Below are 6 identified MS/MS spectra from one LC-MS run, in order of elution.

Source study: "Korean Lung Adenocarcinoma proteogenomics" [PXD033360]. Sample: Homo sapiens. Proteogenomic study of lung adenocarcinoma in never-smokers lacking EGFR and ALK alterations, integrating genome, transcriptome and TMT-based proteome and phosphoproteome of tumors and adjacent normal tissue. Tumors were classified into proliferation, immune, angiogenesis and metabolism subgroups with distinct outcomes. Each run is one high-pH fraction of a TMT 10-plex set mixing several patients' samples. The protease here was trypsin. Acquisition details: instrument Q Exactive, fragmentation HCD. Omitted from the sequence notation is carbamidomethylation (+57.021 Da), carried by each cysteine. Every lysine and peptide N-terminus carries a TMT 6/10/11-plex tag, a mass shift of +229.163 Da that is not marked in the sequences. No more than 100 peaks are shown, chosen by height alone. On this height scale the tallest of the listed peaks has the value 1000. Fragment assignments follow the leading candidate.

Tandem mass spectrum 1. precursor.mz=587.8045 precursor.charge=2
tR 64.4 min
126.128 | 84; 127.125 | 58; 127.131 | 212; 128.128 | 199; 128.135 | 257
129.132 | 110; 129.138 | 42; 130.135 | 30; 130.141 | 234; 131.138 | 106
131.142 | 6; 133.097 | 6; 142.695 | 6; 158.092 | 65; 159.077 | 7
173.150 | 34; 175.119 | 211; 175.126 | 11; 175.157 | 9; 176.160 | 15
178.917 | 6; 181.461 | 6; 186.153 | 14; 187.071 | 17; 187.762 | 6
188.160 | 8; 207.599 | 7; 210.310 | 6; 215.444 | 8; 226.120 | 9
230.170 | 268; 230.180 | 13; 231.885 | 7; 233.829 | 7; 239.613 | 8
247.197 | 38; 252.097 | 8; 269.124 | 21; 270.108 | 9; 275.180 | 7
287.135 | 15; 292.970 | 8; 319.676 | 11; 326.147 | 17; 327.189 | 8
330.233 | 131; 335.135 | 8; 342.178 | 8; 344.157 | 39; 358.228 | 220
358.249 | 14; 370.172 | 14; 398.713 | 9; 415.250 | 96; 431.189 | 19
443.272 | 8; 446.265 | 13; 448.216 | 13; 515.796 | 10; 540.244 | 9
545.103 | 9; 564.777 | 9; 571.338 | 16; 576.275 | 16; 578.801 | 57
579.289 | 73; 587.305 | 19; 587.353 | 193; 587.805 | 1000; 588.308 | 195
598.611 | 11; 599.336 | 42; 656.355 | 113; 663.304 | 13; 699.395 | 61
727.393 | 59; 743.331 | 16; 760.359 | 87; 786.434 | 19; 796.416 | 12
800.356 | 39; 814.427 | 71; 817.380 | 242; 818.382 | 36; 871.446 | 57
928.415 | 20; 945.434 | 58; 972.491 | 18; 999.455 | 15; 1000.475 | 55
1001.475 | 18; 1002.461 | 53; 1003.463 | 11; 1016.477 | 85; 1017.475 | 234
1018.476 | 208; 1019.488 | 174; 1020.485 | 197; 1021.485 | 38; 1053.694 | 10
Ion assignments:
tag reporter 126.128
tag reporter 127.125
tag reporter 127.131
tag reporter 128.128
tag reporter 128.135
tag reporter 129.132
tag reporter 129.138
tag reporter 130.135
tag reporter 130.141
tag reporter 131.138
tag reporter 131.142
y1-NH3 158.092
internal-AS 159.077
y1 175.119
internal-GE 187.071
intact tag 230.170
y2-NH3 287.135
a1 330.233
y3-NH3 344.157
b1 358.228
b2 415.250
y4-NH3 431.189
y4 448.216
a4 571.338
y6 576.275
precursor-H2O++ 578.801
precursor-NH3++ 579.289
precursor++ 587.805
precursor++ 13C 588.308
b4 599.336
b5 656.355
y7 663.304
a6 699.395
b6 727.393
y8-NH3 743.331
y8 760.359
a7 786.434
b7-H2O 796.416
y9-NH3 800.356
b7 814.427
y9 817.380
y9 13C 818.382
b8 871.446
Candidates, best first:
1) QGPSGASGER | almost certain
Mods: only the fixed ones
Elemental formula: C44[13C]4H80N15[15N]O18
Calculated monoisotopic mass: 1173.5941 Da
Observed mass: 1173.594 Da

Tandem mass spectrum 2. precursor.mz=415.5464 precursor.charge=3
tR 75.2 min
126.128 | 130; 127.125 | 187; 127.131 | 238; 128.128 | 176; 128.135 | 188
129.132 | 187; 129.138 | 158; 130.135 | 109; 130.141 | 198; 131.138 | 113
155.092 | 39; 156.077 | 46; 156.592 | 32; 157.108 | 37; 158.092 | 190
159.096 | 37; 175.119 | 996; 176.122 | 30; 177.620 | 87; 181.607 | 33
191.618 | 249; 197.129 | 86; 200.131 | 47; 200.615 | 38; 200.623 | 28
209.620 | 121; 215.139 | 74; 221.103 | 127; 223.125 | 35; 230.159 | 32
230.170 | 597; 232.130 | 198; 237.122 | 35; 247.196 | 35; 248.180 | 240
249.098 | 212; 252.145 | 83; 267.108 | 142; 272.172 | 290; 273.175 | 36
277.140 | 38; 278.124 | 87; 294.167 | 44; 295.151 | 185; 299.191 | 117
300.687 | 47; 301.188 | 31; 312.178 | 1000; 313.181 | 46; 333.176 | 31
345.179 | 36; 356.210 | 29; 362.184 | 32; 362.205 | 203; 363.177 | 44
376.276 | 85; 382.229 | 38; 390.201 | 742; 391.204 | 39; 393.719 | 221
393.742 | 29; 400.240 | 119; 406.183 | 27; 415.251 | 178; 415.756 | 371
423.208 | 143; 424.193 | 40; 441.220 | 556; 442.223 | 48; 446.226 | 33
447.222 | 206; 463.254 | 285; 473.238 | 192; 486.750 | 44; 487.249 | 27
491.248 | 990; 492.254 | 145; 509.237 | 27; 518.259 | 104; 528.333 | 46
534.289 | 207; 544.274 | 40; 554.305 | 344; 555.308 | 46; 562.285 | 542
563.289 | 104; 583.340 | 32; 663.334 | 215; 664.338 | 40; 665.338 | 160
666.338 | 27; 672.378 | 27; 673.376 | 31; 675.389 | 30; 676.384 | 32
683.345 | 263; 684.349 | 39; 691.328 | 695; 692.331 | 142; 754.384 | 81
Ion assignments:
tag reporter 126.128
tag reporter 127.125
tag reporter 127.131
tag reporter 128.128
tag reporter 128.135
tag reporter 129.132
tag reporter 129.138
tag reporter 130.135
tag reporter 130.141
tag reporter 131.138
y2++ 156.592
y1-H2O 157.108
y1-NH3 158.092
y1-NH3 13C 159.096
y1 175.119
y1 13C 176.122
intact tag 230.170
internal-EH-H2O 249.098
internal-EH 267.108
y2-H2O 294.167
y2-NH3 295.151
y2 312.178
y2 13C 313.181
a1 362.205
b1 390.201
b1 13C 391.204
y3-H2O 423.208
y3-NH3 424.193
y3 441.220
y3 13C 442.223
a2 463.254
b2-H2O 473.238
b2 491.248
b2 13C 492.254
internal-EIEH 509.237
a3 534.289
b3-H2O 544.274
y4 554.305
y4 13C 555.308
b3 562.285
b3 13C 563.289
a4 663.334
a4 13C 664.338
y5-H2O 665.338
y5-H2O 13C 666.338
y5 683.345
y5 13C 684.349
b4 691.328
b4 13C 692.331
y6 754.384
Candidates, best first:
1) CTAEIEHR | almost certain
Mods: only the fixed ones
Elemental formula: C48[13C]4H86N15[15N]O17S
Calculated monoisotopic mass: 1243.6182 Da
Observed mass: 1243.617 Da

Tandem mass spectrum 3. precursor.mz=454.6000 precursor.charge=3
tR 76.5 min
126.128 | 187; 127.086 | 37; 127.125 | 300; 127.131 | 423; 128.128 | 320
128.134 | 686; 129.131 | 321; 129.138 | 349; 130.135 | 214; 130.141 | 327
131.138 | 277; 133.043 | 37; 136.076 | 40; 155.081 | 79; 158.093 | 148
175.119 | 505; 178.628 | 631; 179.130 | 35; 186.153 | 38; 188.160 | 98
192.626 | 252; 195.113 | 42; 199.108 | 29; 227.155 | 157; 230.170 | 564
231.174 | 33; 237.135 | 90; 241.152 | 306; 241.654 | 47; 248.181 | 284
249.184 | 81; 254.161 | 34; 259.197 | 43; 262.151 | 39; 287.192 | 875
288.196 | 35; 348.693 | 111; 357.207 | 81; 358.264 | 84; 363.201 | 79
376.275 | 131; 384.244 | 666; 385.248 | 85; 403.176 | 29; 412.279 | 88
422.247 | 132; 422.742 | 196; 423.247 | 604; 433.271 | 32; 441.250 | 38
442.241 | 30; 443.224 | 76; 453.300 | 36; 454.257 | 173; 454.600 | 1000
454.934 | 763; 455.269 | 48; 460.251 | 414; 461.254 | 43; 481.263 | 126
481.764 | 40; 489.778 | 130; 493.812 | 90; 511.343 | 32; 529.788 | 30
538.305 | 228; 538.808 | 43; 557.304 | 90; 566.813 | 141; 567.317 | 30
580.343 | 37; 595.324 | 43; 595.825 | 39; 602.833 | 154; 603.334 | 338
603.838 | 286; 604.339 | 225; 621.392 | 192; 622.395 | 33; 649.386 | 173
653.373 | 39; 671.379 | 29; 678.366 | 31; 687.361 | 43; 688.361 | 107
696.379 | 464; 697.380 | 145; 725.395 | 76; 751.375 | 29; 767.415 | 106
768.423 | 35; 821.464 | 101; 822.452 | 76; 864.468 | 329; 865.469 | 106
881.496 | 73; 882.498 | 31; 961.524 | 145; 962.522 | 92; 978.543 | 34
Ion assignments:
tag reporter 126.128
tag reporter 127.125
tag reporter 127.131
tag reporter 128.128
tag reporter 128.134
tag reporter 129.131
tag reporter 129.138
tag reporter 130.135
tag reporter 130.141
tag reporter 131.138
y1-NH3 158.093
y1 175.119
internal-PP 195.113
internal-PT 199.108
intact tag 230.170
intact tag 13C 231.174
internal-PR 254.161
a1 259.197
y2 262.151
b1 287.192
b1 13C 288.196
y6-NH3++ 348.693
y6++ 357.207
y3 363.201
b2 384.244
b2 13C 385.248
y8++ 441.250
y4-H2O 442.241
y4-NH3 443.224
precursor+++ 454.600
precursor+++ 13C 454.934
precursor+++ 13C2 455.269
y4 460.251
y4 13C 461.254
y9-NH3++ 481.263
y9-NH3++ 13C 481.764
y9++ 489.778
y10-NH3++ 529.788
y10++ 538.305
y10++ 13C 538.808
a5 621.392
a5 13C 622.395
b5 649.386
y6-NH3 696.379
y6-NH3 13C 697.380
y7-NH3 767.415
y7-NH3 13C 768.423
y8-NH3 864.468
y8-NH3 13C 865.469
y8 881.496
y8 13C 882.498
y9-NH3 961.524
y9-NH3 13C 962.522
y9 978.543
Candidates, best first:
1) GPPPAPRPTSR | almost certain
Mods: only the fixed ones
Elemental formula: C57[13C]4H101N18[15N]O16
Calculated monoisotopic mass: 1360.7778 Da
Observed mass: 1360.778 Da

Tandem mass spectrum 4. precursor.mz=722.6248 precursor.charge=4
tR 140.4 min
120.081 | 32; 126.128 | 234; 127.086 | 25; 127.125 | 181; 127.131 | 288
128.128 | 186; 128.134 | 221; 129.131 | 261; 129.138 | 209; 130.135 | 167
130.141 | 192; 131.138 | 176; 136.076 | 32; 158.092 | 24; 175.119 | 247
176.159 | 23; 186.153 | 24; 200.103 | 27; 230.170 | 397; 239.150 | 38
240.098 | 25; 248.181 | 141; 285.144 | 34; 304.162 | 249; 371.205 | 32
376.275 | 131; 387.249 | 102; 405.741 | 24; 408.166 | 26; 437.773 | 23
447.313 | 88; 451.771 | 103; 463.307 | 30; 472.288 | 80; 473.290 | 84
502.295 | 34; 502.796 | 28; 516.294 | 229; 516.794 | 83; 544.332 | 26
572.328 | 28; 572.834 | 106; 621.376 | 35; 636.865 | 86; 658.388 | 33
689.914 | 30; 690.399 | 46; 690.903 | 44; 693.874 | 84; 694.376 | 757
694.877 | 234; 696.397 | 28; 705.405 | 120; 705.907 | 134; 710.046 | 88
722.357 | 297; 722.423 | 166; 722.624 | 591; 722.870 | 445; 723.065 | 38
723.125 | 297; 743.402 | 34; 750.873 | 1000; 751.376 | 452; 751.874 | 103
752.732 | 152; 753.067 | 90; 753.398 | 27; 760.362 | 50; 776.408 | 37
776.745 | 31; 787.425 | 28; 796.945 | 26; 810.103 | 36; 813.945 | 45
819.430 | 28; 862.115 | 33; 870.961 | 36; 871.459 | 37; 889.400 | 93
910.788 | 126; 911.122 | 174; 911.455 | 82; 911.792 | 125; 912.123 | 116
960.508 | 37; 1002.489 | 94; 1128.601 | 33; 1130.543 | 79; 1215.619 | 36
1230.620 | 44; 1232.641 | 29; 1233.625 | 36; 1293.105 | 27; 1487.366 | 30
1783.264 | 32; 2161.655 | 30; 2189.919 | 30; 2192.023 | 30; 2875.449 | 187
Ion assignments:
tag reporter 126.128
tag reporter 127.125
tag reporter 127.131
tag reporter 128.128
tag reporter 128.134
tag reporter 129.131
tag reporter 129.138
tag reporter 130.135
tag reporter 130.141
tag reporter 131.138
y1-NH3 158.092
y1 175.119
internal-QA 200.103
intact tag 230.170
y2 304.162
internal-DVR 371.205
b3++ 387.249
b4++ 451.771
b5++ 516.294
b5++ 13C 516.794
b6++ 572.834
b7++ 636.865
b8++ 694.376
b8++ 13C 694.877
b14+++ 710.046
precursor++++ 722.624
precursor++++ 13C 722.870
precursor++++ 13C2 723.125
y12++ 750.873
y12++ 13C 751.376
y12++ 13C2 751.874
b15+++ 752.732
b15+++ 13C 753.067
b15+++ 13C2 753.398
y6 760.362
b16+++ 776.408
b16+++ 13C 776.745
b18+++ 862.115
b11-NH3++ 870.961
b11-NH3++ 13C 871.459
y7 889.400
y8 1002.489
b15++ 1128.601
y9 1130.543
Candidates, best first:
1) GKEEELQDVRDQLEQAQEER | almost certain
Mods: only the fixed ones
Elemental formula: C114[13C]8H201N33[15N]2O45
Calculated monoisotopic mass: 2886.4725 Da
Observed mass: 2886.470 Da

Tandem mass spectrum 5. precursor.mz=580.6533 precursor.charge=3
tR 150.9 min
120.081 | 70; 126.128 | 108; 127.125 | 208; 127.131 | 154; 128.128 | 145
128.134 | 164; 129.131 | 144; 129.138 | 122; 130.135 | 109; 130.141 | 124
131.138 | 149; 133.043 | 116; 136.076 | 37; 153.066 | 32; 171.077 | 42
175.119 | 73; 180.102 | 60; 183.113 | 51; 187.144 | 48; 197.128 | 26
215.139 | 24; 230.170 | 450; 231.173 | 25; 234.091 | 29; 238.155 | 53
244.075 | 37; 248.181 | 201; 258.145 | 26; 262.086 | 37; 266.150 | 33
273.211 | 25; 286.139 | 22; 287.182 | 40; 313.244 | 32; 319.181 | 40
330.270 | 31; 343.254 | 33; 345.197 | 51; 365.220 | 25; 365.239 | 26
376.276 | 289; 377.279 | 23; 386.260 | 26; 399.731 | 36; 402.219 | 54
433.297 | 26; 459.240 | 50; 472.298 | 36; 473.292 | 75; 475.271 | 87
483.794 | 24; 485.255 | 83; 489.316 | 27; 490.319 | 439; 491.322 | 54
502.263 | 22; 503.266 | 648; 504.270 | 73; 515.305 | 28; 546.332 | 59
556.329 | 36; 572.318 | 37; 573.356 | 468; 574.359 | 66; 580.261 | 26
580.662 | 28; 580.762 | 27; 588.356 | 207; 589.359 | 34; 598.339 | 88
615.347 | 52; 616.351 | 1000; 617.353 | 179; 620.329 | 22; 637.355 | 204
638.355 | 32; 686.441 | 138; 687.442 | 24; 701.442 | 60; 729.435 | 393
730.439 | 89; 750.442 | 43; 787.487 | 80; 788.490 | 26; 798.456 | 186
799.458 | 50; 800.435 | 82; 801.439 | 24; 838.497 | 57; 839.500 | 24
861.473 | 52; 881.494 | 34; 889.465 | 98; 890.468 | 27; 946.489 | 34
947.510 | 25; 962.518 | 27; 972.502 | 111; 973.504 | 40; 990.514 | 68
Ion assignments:
tag reporter 126.128
tag reporter 127.125
tag reporter 127.131
tag reporter 128.128
tag reporter 128.134
tag reporter 129.131
tag reporter 129.138
tag reporter 130.135
tag reporter 130.141
tag reporter 131.138
immonium C(cam) 133.043
internal-TI-CO 187.144
internal-TI-H2O 197.128
internal-TI 215.139
intact tag 230.170
intact tag 13C 231.173
internal-CT-CO 234.091
internal-CT-H2O 244.075
internal-CT 262.086
y3-CH4SO++ 287.182
y3++ 319.181
b1 345.197
y1 376.276
y1 13C 377.279
b2 402.219
y2-NH3 473.292
a3 475.271
b3-H2O 485.255
y2 490.319
y2 13C 491.322
b3 503.266
b3 13C 504.270
y3-CH4SO 573.356
y3-CH4SO 13C 574.359
a4 588.356
a4 13C 589.359
b4-H2O 598.339
b4 616.351
b4 13C 617.353
y3-NH3 620.329
y3 637.355
y3 13C 638.355
y4-CH4SO 686.441
y4-CH4SO 13C 687.442
a5 701.442
b5 729.435
b5 13C 730.439
y4 750.442
y5-CH4SO 787.487
y5-CH4SO 13C 788.490
a6 861.473
b6 889.465
b6 13C 890.468
a7 962.518
b7-H2O 972.502
b7-H2O 13C 973.504
b7 990.514
Candidates, best first:
1) DGTILCTLM(+15.99)NK | almost certain
Mods: oxidation on M9
Elemental formula: C68[13C]8H132N16[15N]2O23S2
Calculated monoisotopic mass: 1738.9363 Da
Observed mass: 1738.938 Da

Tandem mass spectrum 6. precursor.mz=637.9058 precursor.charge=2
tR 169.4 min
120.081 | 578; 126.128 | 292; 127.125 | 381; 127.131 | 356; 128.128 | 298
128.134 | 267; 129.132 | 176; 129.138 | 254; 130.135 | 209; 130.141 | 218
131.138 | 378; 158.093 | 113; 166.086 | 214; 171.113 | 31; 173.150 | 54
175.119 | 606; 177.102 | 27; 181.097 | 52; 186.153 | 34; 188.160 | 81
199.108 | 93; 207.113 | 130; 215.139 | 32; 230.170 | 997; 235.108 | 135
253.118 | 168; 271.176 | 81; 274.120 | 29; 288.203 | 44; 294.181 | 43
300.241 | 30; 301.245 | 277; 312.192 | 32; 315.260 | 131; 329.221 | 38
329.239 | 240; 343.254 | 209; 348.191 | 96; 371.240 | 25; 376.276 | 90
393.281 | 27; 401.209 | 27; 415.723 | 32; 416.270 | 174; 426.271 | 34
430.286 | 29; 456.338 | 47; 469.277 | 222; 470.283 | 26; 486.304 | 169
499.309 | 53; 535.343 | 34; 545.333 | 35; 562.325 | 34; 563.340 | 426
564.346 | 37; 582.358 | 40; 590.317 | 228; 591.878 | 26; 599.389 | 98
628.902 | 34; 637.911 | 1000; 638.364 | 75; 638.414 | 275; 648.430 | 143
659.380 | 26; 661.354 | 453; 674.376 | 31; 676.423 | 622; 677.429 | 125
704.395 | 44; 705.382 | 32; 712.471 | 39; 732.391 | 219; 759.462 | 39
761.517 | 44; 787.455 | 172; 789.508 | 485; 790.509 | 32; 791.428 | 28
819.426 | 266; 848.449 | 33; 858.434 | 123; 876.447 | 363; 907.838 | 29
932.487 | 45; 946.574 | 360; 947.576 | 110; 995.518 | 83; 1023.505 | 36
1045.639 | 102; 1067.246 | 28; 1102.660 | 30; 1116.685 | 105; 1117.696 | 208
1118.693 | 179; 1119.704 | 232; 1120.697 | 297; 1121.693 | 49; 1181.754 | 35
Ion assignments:
immonium F 120.081
tag reporter 126.128
tag reporter 127.125
tag reporter 127.131
tag reporter 128.128
tag reporter 128.134
tag reporter 129.132
tag reporter 129.138
tag reporter 130.135
tag reporter 130.141
tag reporter 131.138
y1-NH3 158.093
internal-PT-CO 171.113
y1 175.119
internal-PT-H2O 181.097
internal-PT 199.108
internal-SF-CO 207.113
internal-TL 215.139
intact tag 230.170
internal-SF 235.108
y2-NH3 271.176
y2 288.203
internal-LPT-H2O 294.181
a1 301.245
internal-LPT 312.192
b1 329.239
internal-SFL 348.191
y3-H2O 371.240
b2 416.270
y4-NH3 469.277
y4-NH3 13C 470.283
y4 486.304
a3 535.343
b3-H2O 545.333
b3 563.340
b3 13C 564.346
y5-NH3 582.358
y5 599.389
precursor-H2O++ 628.902
a4 648.430
b4 676.423
b4 13C 677.429
y6 712.471
a5 761.517
b5 789.508
b5 13C 790.509
y8 946.574
y8 13C 947.576
Candidates, best first:
1) VSFLLPTLR | almost certain
Mods: only the fixed ones
Elemental formula: C58[13C]4H104N13[15N]O14
Calculated monoisotopic mass: 1273.7961 Da
Observed mass: 1273.797 Da